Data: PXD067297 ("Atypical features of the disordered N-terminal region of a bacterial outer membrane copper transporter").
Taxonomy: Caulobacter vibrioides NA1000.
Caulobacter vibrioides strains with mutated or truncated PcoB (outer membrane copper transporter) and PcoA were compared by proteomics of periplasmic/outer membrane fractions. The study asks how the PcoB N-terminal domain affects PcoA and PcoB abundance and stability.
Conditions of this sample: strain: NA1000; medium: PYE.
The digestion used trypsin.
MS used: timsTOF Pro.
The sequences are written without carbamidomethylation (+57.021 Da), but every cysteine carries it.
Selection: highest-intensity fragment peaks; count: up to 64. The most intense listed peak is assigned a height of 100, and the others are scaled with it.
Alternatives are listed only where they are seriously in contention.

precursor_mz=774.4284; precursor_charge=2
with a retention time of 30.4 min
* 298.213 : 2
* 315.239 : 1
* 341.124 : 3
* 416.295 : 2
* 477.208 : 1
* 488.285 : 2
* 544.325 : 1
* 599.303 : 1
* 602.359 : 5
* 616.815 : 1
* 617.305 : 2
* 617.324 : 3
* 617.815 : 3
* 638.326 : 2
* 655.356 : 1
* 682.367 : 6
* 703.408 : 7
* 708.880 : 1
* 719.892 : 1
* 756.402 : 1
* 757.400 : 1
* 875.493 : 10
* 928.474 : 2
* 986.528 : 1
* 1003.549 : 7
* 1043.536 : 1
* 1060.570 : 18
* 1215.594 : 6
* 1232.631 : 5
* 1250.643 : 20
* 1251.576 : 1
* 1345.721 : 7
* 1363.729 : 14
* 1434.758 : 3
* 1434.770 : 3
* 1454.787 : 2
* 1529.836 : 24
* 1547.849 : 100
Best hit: LAIW[+3.9949]GQTATGELKR, 90%
Elemental formula: C68H114N20O21
Monoisotopic mass: 1546.8467 Da
Precursor mass error: -2.9 ppm
Bonds covered: 9 of 13
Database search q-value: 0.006
From protein: TonB-dependent receptor (CCNA_01859, A0A0H3C8C8)
Residues the ladder does not order: T7-A8, G10-E11, L12-R14
Assignments: 298.213: b3 | 416.295: y3 | 477.208: W[+3.9949]GQT internal | 488.285: b4 | 602.359: y5 | 616.815: y11-H2O 2+ | 655.356: b6-H2O | 682.367: y12 2+ | 703.408: y6 | 708.880: y13-H2O 2+ | 756.402: b7-H2O | 757.400: b7-H2O iso1 | 875.493: y8 | 986.528: y9-NH3 | 1003.549: y9 | 1043.536: y10-NH3 | 1060.570: y10 | 1232.631: y11-H2O | 1250.643: y11 | 1345.721: y12-H2O | 1363.729: y12 | 1434.770: y13 | 1547.849: prec